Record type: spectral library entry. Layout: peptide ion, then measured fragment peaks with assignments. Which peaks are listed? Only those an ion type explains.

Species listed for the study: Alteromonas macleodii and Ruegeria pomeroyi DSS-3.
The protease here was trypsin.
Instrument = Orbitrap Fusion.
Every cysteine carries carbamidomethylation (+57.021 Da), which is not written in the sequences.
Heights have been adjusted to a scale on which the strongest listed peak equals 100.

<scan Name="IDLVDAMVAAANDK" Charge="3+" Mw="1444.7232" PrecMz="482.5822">
<productMz>159.076 171.112 185.165 187.071 201.124 213.159 229.118 244.129 262.139 286.140 318.111 328.187 342.201 359.156 372.152 376.180 447.220 518.257 589.292 688.361</productMz>
<I>17.96 10.42 4.76 9.04 46.88 4.85 47.05 4.47 32.86 6.25 6.63 7.77 33.45 24.17 5.88 27.71 50.88 62.74 100.00 31.74</I>
<ann>"int DA-CO" "int VA" "int LV-CO" "int DA" "a2" "int LV" "b2" "y2-H2O" "y2" "int VDA" "int DAM" "int DLV" "b3" "y3-NH3" "int AAND" "y3" "y4" "y5" "y6" "y7"</ann>
</scan>
ID confidence: near certain, 99%

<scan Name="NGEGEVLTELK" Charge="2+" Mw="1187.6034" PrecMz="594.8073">
<productMz>155.045 172.071 260.196 284.087 286.138 301.114 344.181 371.229 389.238 490.287 603.370 702.437 831.482 888.502 1017.535 1074.557</productMz>
<I>17.59 70.70 44.02 31.67 13.50 56.98 15.70 16.96 16.39 52.88 59.28 51.81 14.59 100.00 14.58 12.43</I>
<ann>"b2-NH3" "b2" "y2" "b3-NH3" "int GEV" "b3" "int LTE" "y3-H2O" "y3" "y4" "y5" "y6" "y7" "y8" "y9" "y10"</ann>
</scan>
ID confidence: near certain, 99%

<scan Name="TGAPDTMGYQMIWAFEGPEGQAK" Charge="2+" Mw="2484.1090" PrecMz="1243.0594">
<productMz>159.076 213.087 218.149 230.113 284.123 296.124 314.134 328.196 349.148 403.230 445.173 480.189 525.232 543.238 629.326 656.268 665.257 668.334 674.275 686.346 713.284 797.373 815.392 962.455 1022.435 1033.493 1219.573 1332.656 1333.649 1463.689 1574.719 1591.751 1811.847</productMz>
<I>17.49 28.12 7.17 19.75 19.26 30.32 42.09 4.31 5.28 31.69 6.87 4.50 7.54 5.00 28.61 6.33 16.80 7.81 13.16 97.85 5.12 14.62 25.34 51.37 12.60 63.33 100.00 36.65 38.48 36.35 6.57 20.91 36.74</I>
<ann>"b2" "int PD" "y2" "b3" "int APD" "int PDT-H2O" "int PDT" "y3-H2O" "int GYQ" "y4" "int PDTM" "int MGYQ" "b6-H2O" "b6" "y6" "b7-H2O" "int PDTMGY" "y7-H2O" "b7" "y7" "b8-H2O" "y8-H2O" "y8" "y9" "b10" "y10" "y11" "y12" "y12 isotope" "y13" "y14-NH3" "y14" "y16"</ann>
</scan>
ID confidence: near certain, 99%

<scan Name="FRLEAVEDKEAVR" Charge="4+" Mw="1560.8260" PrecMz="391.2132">
<productMz>158.092 171.113 173.091 175.119 201.087 201.123 215.138 229.118 243.134 244.130 257.160 274.186 287.150 293.171 301.684 304.176 345.223 359.196 389.266 399.233 414.713 417.259 423.718 456.256 473.253 474.266 508.770 518.307 546.302 564.285 589.345 599.329 602.362 617.339 717.389 846.429</productMz>
<I>15.73 22.40 11.60 86.72 15.75 23.23 14.60 5.37 9.22 9.75 9.38 19.21 92.63 12.16 21.57 65.48 70.95 26.12 13.53 11.35 100.00 28.00 20.47 15.64 25.37 96.53 10.69 30.15 83.94 8.88 24.58 11.13 31.98 57.47 48.27 39.75</I>
<ann>"y1-NH3" "int AV" "int EA-CO" "y1" "int EA" "int VE-CO" "int LE-CO" "int VE" "int LE" "int DK" "y2-NH3" "y2" "b2-NH3" "y5-NH3²⁺" "y5²⁺" "b2" "y3" "y6²⁺" "a3" "int RLE" "b7-NH3²⁺" "b3" "y7²⁺" "y4-H2O" "y8²⁺" "y4" "y9²⁺" "a4" "b4" "y10-H2O²⁺" "a5" "b5-H2O" "y5" "b5" "y6" "y7"</ann>
</scan>
ID confidence: near certain, 99%

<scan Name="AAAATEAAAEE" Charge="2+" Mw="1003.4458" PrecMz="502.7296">
<productMz>214.118 226.118 244.129 254.113 257.160 259.092 272.124 277.103 284.124 285.155 302.134 315.166 330.128 343.160 348.140 368.192 373.171 386.203 497.235 515.246 568.272 586.282 639.308 657.319 710.346</productMz>
<I>50.15 12.56 8.22 7.60 8.76 100.00 36.67 16.39 13.57 21.61 22.36 12.48 10.36 16.69 7.61 13.29 17.75 8.09 39.97 30.69 36.99 34.16 25.63 22.73 7.32</I>
<ann>"b3" "int AAT-H2O" "int AAT" "int EAA-H2O" "a4" "y2-H2O" "int EAA" "y2" "int ATE-H2O" "b4" "int ATE" "int AAAT" "y3-H2O" "int EAAA" "y3" "b5-H2O" "int AATE" "b5" "b6-H2O" "b6" "b7-H2O" "b7" "b8-H2O" "b8" "b9-H2O"</ann>
</scan>
ID confidence: near certain, 99%

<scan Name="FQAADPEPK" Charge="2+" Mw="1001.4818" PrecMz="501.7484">
<productMz>159.077 187.071 199.107 200.103 226.155 227.102 244.166 248.140 259.107 276.134 284.126 347.169 355.198 470.262 656.318 727.362 838.395 855.417</productMz>
<I>3.96 1.96 3.55 2.85 12.25 10.88 100.00 1.90 13.76 31.54 2.57 3.96 6.29 66.21 5.87 40.50 3.82 3.08</I>
<ann>"int AD-CO" "int AD" "int PE-CO" "int QA" "y2-H2O" "int PE" "y2" "a2" "b2-NH3" "b2" "int ADP" "b3" "y3-H2O" "y4" "y6" "y7" "y8-NH3" "y8"</ann>
</scan>
ID confidence: near certain, 99%